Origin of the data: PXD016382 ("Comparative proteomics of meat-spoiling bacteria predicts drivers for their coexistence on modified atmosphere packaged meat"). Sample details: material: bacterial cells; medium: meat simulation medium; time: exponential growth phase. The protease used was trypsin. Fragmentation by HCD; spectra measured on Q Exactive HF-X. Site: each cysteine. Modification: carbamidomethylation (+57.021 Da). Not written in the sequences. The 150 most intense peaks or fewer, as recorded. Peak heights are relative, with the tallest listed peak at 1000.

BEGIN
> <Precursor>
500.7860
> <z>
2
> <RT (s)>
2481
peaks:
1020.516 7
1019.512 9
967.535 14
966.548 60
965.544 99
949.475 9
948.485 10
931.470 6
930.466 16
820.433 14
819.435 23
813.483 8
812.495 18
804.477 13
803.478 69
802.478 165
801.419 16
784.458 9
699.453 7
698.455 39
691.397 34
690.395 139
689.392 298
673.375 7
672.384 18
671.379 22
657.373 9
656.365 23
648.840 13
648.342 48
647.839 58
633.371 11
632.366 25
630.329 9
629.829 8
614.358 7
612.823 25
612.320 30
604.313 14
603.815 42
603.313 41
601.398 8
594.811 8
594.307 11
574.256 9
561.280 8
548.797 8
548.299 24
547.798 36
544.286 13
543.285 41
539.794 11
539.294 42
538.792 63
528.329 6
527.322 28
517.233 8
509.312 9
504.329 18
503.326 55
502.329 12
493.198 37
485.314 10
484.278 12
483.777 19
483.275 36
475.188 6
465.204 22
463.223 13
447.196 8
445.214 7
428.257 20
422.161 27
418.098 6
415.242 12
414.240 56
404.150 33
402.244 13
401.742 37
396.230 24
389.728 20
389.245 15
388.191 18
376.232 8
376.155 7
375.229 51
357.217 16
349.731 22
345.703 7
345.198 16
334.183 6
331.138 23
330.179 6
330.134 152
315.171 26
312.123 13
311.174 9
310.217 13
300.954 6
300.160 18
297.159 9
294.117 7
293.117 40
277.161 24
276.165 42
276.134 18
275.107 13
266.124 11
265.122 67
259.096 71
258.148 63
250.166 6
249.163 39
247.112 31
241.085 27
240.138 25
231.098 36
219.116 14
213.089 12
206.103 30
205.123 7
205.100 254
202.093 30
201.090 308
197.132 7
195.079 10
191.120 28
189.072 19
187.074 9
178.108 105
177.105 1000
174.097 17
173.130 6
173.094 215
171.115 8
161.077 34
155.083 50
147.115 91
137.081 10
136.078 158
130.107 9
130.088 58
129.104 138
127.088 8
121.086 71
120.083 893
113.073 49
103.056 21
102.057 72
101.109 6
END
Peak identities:
mz,ion
147.115,y1
389.245,y3
601.398,y5
698.455,y6
349.731,y6++
812.495,y7
189.072,b2
612.320,b6
129.104,y1-H2O
130.088,y1-NH3
258.148,y2-H2O
161.077,a2
101.109,imm K
102.057,imm E
130.107,y1-H2O iso1
699.453,y6 iso1
Candidate: GMNPVILEK [probable, 90%]
Modifications: none
Calculated mass: 999.5423 Da
Explained intensity: 9%
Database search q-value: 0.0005
From protein: Flavocytochrome c (CKN69_03050, A0A5F0MG62)
Taxon: Carnobacterium divergens
Measured neutral mass: 999.557 Da
Stretches of unproven order: G1-M2, V5-I6, L7-E8
Further peaks fit a co-eluting peptide: GFAEEYLGEKVEK, 3+, precursor 500.26. Ions: b2 205.100, y3 375.229, y4 503.326, y5 632.366, y6 689.392, y7 802.478, y8 965.544